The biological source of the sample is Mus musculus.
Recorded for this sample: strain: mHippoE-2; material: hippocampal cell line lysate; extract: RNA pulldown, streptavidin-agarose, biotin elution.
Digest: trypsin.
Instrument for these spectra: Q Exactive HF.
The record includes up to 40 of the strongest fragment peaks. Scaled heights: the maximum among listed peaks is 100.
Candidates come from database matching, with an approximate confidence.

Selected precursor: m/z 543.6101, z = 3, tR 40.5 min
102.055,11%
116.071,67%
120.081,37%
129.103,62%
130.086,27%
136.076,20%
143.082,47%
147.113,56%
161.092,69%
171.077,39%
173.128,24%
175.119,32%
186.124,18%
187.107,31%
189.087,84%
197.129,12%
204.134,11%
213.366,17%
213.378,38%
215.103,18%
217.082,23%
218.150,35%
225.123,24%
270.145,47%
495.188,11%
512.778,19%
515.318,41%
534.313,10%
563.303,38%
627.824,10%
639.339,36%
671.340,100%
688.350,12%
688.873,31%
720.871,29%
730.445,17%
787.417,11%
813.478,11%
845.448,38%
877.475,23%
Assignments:
y1	147.113
y2	218.150
y5	515.318
y7	730.445
y8	877.475
y9++	512.778
y10++	563.303
y11++	627.824
y12++	671.340
y13++	720.871
b2	189.087
y1-H2O	129.103
y1-NH3	130.086
y8-CH4SO	813.478
y12-CH4SO++	639.339
y13-CH4SO++	688.873
b2-H2O	171.077
b3-H2O	270.145
a2	161.092
internal VS	187.107
internal SE	217.082
imm E	102.055
imm F	120.081
Candidate peptides:
1. STVSETFM[Oxidation]SKPSIAK - 0.99
Modifications: oxidation on M8
Chemical formula: C70H117N17O25S
Calculated mass: 1627.8127 Da
Mass error: -2.6 ppm
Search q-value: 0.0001